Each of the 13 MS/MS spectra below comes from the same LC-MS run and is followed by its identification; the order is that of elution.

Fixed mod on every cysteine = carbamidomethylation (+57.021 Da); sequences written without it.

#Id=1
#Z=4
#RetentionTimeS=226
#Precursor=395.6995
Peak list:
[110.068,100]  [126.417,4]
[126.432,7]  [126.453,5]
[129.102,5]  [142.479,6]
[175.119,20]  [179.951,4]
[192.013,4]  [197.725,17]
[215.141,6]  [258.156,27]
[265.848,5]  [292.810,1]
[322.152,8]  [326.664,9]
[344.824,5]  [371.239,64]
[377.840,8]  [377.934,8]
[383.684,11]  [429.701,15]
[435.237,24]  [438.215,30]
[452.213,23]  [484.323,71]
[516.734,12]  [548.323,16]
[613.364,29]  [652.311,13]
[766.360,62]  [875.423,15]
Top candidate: HRETQNHELLM[+15.9949]R (confident, 99%)
Peak annotations:
- imm. H, 110.068
- y4-CH4SO, 484.323
- y3-CH4SO, 371.239
- b6, 766.360
- y5-CH4SO, 613.364
- y2-CH4SO, 258.156
- y3, 435.237
- b7²⁺, 452.213
- y1, 175.119
- y4, 548.323
- b5, 652.311
- b8²⁺, 516.734
- b6²⁺, 383.684
- b5²⁺, 326.664
- y2, 322.152
- b8³⁺, 344.824

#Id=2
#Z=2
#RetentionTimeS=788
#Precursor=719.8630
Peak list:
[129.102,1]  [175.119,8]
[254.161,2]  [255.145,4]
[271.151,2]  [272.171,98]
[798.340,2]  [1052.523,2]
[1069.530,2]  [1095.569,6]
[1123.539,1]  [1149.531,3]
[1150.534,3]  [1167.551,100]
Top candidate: GGRVPHTAFEDPR (probable, 90%)
Peak annotations:
- b11, 1167.551
- y2, 272.171
- y1, 175.119
- y2-NH3, 255.145
- b11-NH3, 1150.534
- b11-H2O, 1149.531
- y2-H2O, 254.161
- b3, 271.151
- b10, 1052.523

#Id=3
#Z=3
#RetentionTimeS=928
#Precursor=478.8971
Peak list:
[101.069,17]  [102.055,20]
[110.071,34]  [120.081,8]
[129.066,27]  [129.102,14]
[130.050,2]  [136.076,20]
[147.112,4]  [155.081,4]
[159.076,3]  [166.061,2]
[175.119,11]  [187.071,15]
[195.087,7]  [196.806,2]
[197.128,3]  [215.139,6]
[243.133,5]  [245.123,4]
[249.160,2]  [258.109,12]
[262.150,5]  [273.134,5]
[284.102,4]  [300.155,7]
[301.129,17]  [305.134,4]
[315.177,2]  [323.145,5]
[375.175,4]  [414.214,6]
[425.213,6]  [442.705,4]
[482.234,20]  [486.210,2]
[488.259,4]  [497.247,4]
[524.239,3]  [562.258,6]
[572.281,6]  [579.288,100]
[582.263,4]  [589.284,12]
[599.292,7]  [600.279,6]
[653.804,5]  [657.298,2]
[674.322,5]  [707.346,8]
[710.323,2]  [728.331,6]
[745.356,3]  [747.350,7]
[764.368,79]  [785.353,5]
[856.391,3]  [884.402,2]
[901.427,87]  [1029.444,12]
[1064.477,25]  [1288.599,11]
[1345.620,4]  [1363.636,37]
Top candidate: AGELYHGQPGYSR (confident, 99%)
Peak annotations:
- y5, 579.288
- y8, 901.427
- y7, 764.368
- y12, 1363.636
- imm. H, 110.071
- b2, 129.066
- y4, 482.234
- imm. Y, 136.076
- imm. E, 102.055
- internal-YH, 301.129
- internal-GE, 187.071
- b3, 258.109
- y10²⁺, 589.284
- y11-H2O, 1288.599
- y1, 175.119
- y6, 707.346
- internal-GEL, 300.155
- internal-HG, 195.087
- y5-NH3, 562.258
- internal-LYH, 414.214
- y3, 425.213
- b7, 728.331
- internal-EL-CO, 215.139
- y2, 262.150
- internal-HGQ, 323.145
- internal-YH-CO, 273.134
- internal-EL, 243.133
- y11²⁺, 653.804
- y8-NH3²⁺, 442.705
- internal-PG, 155.081
- y2-NH3, 245.123
- y12-H2O, 1345.620
- internal-GE-CO, 159.076
- b8, 856.391
- y9-NH3²⁺, 524.239
- b7-H2O, 710.323
- internal-YHGQ, 486.210
- y8-NH3, 884.402

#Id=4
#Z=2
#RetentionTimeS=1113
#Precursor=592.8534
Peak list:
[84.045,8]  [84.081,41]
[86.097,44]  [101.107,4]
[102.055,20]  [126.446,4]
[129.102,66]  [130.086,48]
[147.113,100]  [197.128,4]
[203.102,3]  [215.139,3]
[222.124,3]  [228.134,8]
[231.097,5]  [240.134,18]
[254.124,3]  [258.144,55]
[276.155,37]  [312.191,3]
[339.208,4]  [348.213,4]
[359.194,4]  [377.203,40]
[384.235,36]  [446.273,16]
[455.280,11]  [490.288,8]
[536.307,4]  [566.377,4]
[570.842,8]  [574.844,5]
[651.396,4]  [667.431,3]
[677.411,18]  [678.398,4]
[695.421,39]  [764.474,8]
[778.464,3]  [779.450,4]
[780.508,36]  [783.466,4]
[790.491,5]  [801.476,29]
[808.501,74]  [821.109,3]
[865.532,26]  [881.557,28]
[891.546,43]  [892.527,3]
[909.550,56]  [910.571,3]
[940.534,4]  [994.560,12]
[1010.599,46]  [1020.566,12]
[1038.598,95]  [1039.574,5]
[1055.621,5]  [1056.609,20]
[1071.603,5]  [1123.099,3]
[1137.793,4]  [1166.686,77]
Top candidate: LNRPLTLTEK (confident, 99%)
Peak annotations:
- y1, 147.113
- b9, 1038.598
- b7, 808.501
- y1-H2O, 129.102
- b8, 909.550
- y2-H2O, 258.144
- y1-NH3, 130.086
- a9, 1010.599
- imm. L/I, 86.097
- b8-H2O, 891.546
- imm. K-NH3, 84.081
- y3, 377.203
- b6, 695.421
- y2, 276.155
- b3, 384.235
- a7, 780.508
- y7, 801.476
- a8, 881.557
- imm. E, 102.055
- b6-H2O, 677.411
- b8-H2O²⁺, 446.273
- b8²⁺, 455.280
- y4, 490.288
- imm. E-H2O, 84.045
- b2, 228.134
- b7-H2O, 790.491
- internal-TE, 231.097
- internal-LT-H2O, 197.128
- y3-H2O, 359.194
- y9²⁺, 536.307
- b6²⁺, 348.213
- b6-NH3, 678.398
- b6-H2O²⁺, 339.208
- imm. K, 101.107
- y7-H2O, 783.466
- b8-NH3, 892.527
- internal-LT, 215.139
- internal-PLT, 312.191
- internal-TE-CO, 203.102

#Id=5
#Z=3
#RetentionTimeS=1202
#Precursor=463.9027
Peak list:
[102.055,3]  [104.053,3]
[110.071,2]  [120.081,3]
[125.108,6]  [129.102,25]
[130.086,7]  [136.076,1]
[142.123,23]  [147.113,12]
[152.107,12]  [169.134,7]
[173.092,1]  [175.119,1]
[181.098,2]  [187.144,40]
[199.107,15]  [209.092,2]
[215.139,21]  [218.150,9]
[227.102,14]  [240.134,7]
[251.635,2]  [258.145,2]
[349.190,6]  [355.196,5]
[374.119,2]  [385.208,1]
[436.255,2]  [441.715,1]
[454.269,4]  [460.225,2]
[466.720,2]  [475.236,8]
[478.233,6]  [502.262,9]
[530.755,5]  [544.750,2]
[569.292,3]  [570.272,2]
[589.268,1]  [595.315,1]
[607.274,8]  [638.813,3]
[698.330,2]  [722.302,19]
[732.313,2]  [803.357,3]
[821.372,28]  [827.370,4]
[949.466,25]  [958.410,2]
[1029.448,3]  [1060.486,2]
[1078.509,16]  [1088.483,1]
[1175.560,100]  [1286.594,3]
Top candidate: LTPEKVDEEMAK (confident, 99%)
Peak annotations:
- y10, 1175.560
- a2, 187.144
- y7, 821.372
- y1-H2O, 129.102
- y8, 949.466
- b2, 215.139
- y6, 722.302
- y9, 1078.509
- internal-TP, 199.107
- internal-PE, 227.102
- y1, 147.113
- y2, 218.150
- y8²⁺, 475.236
- y5, 607.274
- y1-NH3, 130.086
- internal-EK-H2O, 240.134
- y3, 349.190
- y4, 478.233
- internal-PEK, 355.196
- y9-H2O²⁺, 530.755
- internal-PEKV, 454.269
- y11²⁺, 638.813
- imm. E, 102.055
- internal-PEKVD, 569.292
- imm. M, 104.053
- y7-H2O, 803.357
- internal-EK, 258.145
- internal-DEE, 374.119
- internal-TP-H2O, 181.098
- internal-PE-H2O, 209.092
- y4-H2O, 460.225
- y8-NH3²⁺, 466.720
- y5-H2O, 589.268

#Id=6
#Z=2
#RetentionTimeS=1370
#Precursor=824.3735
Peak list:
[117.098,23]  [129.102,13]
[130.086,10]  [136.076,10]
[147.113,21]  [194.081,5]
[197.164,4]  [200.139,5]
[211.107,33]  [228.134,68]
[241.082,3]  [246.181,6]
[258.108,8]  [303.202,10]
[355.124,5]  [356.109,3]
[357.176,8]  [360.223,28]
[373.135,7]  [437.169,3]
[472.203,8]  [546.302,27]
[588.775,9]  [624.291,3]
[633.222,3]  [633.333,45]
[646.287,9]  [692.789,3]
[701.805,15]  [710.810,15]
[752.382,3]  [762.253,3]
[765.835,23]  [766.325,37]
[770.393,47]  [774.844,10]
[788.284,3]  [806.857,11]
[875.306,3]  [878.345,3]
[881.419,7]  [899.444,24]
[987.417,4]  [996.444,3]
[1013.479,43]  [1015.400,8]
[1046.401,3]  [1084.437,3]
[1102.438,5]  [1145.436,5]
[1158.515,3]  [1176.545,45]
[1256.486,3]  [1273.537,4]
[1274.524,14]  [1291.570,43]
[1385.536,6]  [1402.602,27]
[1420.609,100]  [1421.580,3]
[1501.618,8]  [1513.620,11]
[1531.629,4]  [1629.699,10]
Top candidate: VQEDYNEHSWGGVK (confident, 99%)
Peak annotations:
- y12, 1420.609
- b2, 228.134
- y7, 770.393
- y10, 1176.545
- y6, 633.333
- y9, 1013.479
- y11, 1291.570
- y13-NH3²⁺, 766.325
- b2-NH3, 211.107
- y4, 360.223
- y12-H2O, 1402.602
- y5, 546.302
- y8, 899.444
- y13-H2O²⁺, 765.835
- y1, 147.113
- y12-H2O²⁺, 701.805
- y12²⁺, 710.810
- y1-H2O, 129.102
- imm. Y, 136.076
- y3, 303.202
- y1-NH3, 130.086
- y13²⁺, 774.844
- y11²⁺, 646.287
- y10²⁺, 588.775
- internal-QE, 258.108
- b4, 472.203
- b13, 1501.618
- b3, 357.176
- y8-H2O, 881.419
- internal-QED, 373.135
- y2, 246.181
- b12-NH3, 1385.536
- a2, 200.139
- b9, 1102.438
- internal-QED-H2O, 355.124
- y13-NH3, 1531.629
- b7, 878.345
- b9-H2O, 1084.437
- y7-H2O, 752.382
- y9-NH3, 996.444

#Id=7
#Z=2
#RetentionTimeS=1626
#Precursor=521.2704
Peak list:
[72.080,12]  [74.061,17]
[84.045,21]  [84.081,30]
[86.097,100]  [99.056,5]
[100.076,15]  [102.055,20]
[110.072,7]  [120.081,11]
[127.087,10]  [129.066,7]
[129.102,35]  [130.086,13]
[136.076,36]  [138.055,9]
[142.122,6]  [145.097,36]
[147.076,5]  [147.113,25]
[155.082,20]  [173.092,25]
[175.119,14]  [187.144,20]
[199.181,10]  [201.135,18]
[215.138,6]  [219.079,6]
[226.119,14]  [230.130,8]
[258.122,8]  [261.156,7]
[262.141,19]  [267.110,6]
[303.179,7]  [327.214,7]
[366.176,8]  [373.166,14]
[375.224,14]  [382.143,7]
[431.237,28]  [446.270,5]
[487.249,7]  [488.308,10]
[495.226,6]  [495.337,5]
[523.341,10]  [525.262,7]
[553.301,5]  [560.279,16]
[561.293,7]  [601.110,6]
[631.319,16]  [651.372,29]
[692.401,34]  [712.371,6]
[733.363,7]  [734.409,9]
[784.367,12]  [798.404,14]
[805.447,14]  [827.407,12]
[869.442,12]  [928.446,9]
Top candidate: ATAM[+15.9949]YLIDK (confident, 99%)
Peak annotations:
- imm. L/I, 86.097
- imm. Y, 136.076
- a2, 145.097
- y1-H2O, 129.102
- imm. K-NH3, 84.081
- y5, 651.372
- b2, 173.092
- y1, 147.113
- b2-H2O, 155.082
- y2, 262.141
- imm. T, 74.061
- y3, 375.224
- y6, 798.404
- b3-H2O, 226.119
- y7-CH4SO, 805.447
- y1-NH3, 130.086
- y7, 869.442
- y4, 488.308
- y6-CH4SO, 734.409
- internal-AM[+15.9949]Y, 382.143
- internal-AM[+15.9949]YL, 495.226
Likely interfering peptide: KIFLATEQAEGAGAR/3 at m/z 521.28, with y1 175.119, y3 303.179, y5 431.237, y6 560.279, y7 631.319

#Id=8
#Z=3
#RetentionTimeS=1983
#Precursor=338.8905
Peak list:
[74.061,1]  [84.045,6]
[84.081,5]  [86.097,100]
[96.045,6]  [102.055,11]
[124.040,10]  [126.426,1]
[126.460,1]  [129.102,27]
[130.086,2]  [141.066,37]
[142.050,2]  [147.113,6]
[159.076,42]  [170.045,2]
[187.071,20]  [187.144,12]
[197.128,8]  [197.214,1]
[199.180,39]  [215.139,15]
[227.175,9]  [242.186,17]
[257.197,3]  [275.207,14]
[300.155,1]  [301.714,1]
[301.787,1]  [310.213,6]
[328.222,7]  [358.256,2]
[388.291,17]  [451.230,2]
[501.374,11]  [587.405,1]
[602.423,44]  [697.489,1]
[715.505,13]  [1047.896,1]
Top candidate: GEIITILKK (confident, 99%)
Peak annotations:
- imm. L/I, 86.097
- y5, 602.423
- a2, 159.076
- internal-II-CO, 199.180
- y1-H2O, 129.102
- b2, 187.071
- y3, 388.291
- internal-LK, 242.186
- internal-IT, 215.139
- y2, 275.207
- y6, 715.505
- internal-IT-CO, 187.144
- imm. E, 102.055
- y4, 501.374
- internal-II, 227.175
- internal-IT-H2O, 197.128
- internal-IIT, 328.222
- imm. E-H2O, 84.045
- y1, 147.113
- internal-IIT-H2O, 310.213
- imm. K-NH3, 84.081
- y2-H2O, 257.197
- y1-NH3, 130.086
- y6²⁺, 358.256
- y5²⁺, 301.714
- y1²⁺, 74.061
- b3, 300.155
- y6-H2O, 697.489

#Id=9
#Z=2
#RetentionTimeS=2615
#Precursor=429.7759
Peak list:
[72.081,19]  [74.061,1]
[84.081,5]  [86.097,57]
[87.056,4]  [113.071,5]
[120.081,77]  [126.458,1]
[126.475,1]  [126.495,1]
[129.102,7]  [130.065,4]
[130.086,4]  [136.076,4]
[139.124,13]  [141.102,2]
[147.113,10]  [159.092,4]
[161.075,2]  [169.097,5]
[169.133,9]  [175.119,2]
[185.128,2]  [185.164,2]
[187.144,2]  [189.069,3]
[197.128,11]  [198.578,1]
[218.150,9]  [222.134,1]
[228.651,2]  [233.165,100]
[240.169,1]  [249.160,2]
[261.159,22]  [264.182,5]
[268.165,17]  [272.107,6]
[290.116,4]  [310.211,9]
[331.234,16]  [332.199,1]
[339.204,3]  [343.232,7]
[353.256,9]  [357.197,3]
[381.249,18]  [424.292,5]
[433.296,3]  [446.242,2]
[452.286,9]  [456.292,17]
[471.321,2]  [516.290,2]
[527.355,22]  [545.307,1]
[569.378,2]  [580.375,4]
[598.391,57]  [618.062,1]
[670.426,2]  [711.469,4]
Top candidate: FIAPVIAK (confident, 99%)
Peak annotations:
- a2, 233.165
- imm. F, 120.081
- y6, 598.391
- imm. L/I, 86.097
- b2, 261.159
- y5, 527.355
- imm. V, 72.081
- internal-IAPV, 381.249
- internal-APV, 268.165
- y3, 331.234
- internal-PV, 197.128
- y1, 147.113
- internal-PV-CO, 169.133
- y2, 218.150
- internal-PVI, 310.211
- y1-H2O, 129.102
- imm. K-NH3, 84.081
- internal-AP, 169.097
- y5²⁺, 264.182
- y7, 711.469
- y1-NH3, 130.086
- internal-AP-CO, 141.102
- internal-IA, 185.128
- b3, 332.199
Likely interfering peptide: GMTIPALR/2 at m/z 429.75, with y1 175.119, b2 189.069, b3 290.116, y4 456.292, y5 569.378, y6 670.426

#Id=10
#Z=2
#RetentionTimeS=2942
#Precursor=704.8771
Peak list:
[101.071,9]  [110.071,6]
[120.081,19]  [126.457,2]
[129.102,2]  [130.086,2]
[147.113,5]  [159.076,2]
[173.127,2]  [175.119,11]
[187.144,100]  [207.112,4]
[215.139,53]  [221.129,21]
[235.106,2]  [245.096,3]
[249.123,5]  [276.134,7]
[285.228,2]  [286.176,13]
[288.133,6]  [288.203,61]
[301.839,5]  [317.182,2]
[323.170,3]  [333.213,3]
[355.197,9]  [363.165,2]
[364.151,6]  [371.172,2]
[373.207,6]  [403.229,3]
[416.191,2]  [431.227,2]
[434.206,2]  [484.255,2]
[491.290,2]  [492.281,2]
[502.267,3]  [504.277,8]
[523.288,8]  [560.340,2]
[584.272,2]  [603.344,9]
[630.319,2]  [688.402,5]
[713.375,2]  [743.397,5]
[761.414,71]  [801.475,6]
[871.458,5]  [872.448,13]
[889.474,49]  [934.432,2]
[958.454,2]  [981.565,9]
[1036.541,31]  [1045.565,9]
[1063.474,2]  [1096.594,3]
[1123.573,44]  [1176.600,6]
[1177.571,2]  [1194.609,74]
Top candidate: TIASFQGTVTDIR (confident, 99%)
Peak annotations:
- a2, 187.144
- y11, 1194.609
- y7, 761.414
- y2, 288.203
- b2, 215.139
- y8, 889.474
- y10, 1123.573
- y9, 1036.541
- imm. F, 120.081
- y8-NH3, 872.448
- b3, 286.176
- y1, 175.119
- b4-H2O, 355.197
- y5, 603.344
- imm. Q, 101.071
- y4, 504.277
- internal-FQ, 276.134
- b4, 373.207
- y11-H2O, 1176.600
- y8-H2O, 871.458
- y7-H2O, 743.397
- internal-SF-CO, 207.112
- b5-H2O, 502.267
- y3, 403.229
- internal-SF, 235.106
- internal-ASFQ, 434.206
- internal-AS, 159.076
- internal-SFQ, 363.165
- b6-H2O, 630.319
Likely interfering peptide: TFDPM[+15.9949]IQQVSVK/2 at m/z 704.86, with y1 147.113, b2 249.123, y3 333.213, b3 364.151, y5 560.340, y6 688.402, y9 1045.565

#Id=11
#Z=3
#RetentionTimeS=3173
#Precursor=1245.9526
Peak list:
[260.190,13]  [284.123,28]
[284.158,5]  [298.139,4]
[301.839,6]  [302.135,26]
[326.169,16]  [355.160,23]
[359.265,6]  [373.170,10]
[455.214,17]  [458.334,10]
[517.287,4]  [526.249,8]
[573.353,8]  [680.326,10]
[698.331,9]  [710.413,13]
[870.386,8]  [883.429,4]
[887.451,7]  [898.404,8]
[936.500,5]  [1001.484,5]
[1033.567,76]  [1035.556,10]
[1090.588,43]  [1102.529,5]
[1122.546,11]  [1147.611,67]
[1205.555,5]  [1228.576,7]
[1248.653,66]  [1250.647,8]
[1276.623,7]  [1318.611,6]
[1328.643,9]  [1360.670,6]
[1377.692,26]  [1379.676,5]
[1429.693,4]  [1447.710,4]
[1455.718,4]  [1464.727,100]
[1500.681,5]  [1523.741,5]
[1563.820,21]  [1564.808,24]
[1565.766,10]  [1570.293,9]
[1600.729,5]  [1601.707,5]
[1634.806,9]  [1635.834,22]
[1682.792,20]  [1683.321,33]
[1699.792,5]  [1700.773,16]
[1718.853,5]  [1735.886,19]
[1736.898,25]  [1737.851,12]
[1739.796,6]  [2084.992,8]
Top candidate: AETAPEVEASQEKETVTTVTAVSETGGPPEHDVVLK (confident, 99%)
Peak annotations:
- y14, 1464.727
- y9, 1033.567
- y11, 1147.611
- y12, 1248.653
- y10, 1090.588
- b3-H2O, 284.123
- y13, 1377.692
- b3, 302.135
- y17+i, 1736.898
- b4-H2O, 355.160
- y15, 1563.820
- b16-NH3, 1682.792
- y17, 1735.886
- internal-PEVE, 455.214
- internal-PEV, 326.169
- y6, 710.413
- y4, 458.334
- b7-H2O, 680.326
- b4, 373.170
- b7, 698.331
- y16, 1634.806
- y5, 573.353
- b9, 898.404
- internal-PEVEA, 526.249
- b20-NH3, 2084.992
- y13-NH3, 1360.670
- y3, 359.265
- b16, 1699.792
- y17-NH3, 1718.853
- b15, 1600.729
- y8, 936.500
- y14-NH3, 1447.710
- y9²⁺, 517.287
- internal-APE, 298.139

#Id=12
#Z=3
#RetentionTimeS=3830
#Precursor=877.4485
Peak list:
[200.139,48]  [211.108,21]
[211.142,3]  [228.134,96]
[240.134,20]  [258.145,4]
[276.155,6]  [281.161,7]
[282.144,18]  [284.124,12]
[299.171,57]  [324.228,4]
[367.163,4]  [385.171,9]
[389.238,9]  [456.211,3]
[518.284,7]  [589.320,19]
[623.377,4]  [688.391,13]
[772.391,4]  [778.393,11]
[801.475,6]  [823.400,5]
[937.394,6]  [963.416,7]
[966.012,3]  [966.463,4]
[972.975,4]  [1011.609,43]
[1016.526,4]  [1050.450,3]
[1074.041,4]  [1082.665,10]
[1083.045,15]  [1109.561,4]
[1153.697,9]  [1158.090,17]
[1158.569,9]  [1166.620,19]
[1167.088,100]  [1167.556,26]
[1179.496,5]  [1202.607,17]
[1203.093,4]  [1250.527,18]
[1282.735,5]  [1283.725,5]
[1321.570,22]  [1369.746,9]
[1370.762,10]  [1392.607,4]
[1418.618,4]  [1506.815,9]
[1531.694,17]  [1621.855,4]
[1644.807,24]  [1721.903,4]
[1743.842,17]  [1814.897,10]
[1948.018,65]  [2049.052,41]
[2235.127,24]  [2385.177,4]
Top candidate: NLAPADTPETNHSEAAPLLVAEIEK (confident, 99%)
Peak annotations:
- b2, 228.134
- y18, 1948.018
- b3, 299.171
- a2, 200.139
- y9, 1011.609
- y19, 2049.052
- y21, 2235.127
- b2-NH3, 211.108
- internal-APA, 240.134
- y5, 589.320
- b3-NH3, 282.144
- y22-NH3²⁺, 1158.090
- b15-NH3, 1531.694
- y6, 688.391
- internal-PAD, 284.124
- y10, 1082.665
- y3, 389.238
- y11, 1153.697
- y13, 1369.746
- internal-PADT, 385.171
- y14, 1506.815
- y4, 518.284
- b3-H2O, 281.161
- y2, 276.155
- y7, 801.475
- y12, 1282.735
- y16, 1721.903
- y2-H2O, 258.145
- internal-PLL, 324.228
- y19-NH3²⁺, 1016.526
- y23-H2O, 2385.177
- y20-NH3²⁺, 1074.041
- internal-PLLVAE, 623.377
- y21-NH3²⁺, 1109.561

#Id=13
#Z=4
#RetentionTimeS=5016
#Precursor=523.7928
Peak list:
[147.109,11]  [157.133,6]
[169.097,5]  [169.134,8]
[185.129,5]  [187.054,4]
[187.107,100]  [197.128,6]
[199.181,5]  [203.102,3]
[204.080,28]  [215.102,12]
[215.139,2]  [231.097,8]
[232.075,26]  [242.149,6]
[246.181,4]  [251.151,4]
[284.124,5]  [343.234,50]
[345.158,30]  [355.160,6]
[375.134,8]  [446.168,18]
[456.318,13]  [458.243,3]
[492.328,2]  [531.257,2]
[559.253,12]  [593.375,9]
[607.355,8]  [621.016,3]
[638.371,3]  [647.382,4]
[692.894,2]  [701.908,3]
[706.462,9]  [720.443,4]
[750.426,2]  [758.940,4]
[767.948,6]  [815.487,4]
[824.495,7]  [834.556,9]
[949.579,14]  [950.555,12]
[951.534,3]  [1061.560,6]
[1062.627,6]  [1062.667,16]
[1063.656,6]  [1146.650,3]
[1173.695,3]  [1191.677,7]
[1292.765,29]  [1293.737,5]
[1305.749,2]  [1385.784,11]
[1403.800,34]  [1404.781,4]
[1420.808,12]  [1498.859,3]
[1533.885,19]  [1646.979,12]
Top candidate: DVCALLQTEIDKLHLPVK (confident, 99%)
Peak annotations:
- a2, 187.107
- y3, 343.234
- y12-NH3, 1403.800
- internal-CAL, 345.158
- y11, 1292.765
- internal-CA-CO, 204.080
- internal-CA, 232.075
- y13, 1533.885
- b4, 446.168
- y9, 1062.667
- y8, 949.579
- y4, 456.318
- y14, 1646.979
- b5, 559.253
- b2, 215.102
- y12, 1420.808
- y6, 706.462
- y5, 593.375
- y7, 834.556
- internal-TE, 231.097
- b3, 375.134
- internal-PV-CO, 169.134
- internal-AL-CO, 157.133
- internal-LQ, 242.149
- internal-PV, 197.128
- internal-AL, 185.129
- y13-NH3²⁺, 758.940
- y14-NH3²⁺, 815.487
- y2, 246.181
- internal-LH, 251.151
- y12-H2O²⁺, 701.908
- y11-NH3²⁺, 638.371
- internal-TE-CO, 203.102
- internal-CALL, 458.243
- y10-H2O, 1173.695
- internal-KLHL, 492.328
- a5, 531.257

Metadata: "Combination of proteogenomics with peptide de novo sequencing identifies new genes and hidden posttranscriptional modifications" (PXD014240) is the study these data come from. Taxonomy: Sordaria macrospora. Recorded for this sample: strain: R19027 (wild type); genotype: wild type; genome: PRJNA391581; material: mycelium; time: 7 days; medium: BMM liquid medium; method: trypsin digestion, pH 8. Digestion protease: trypsin.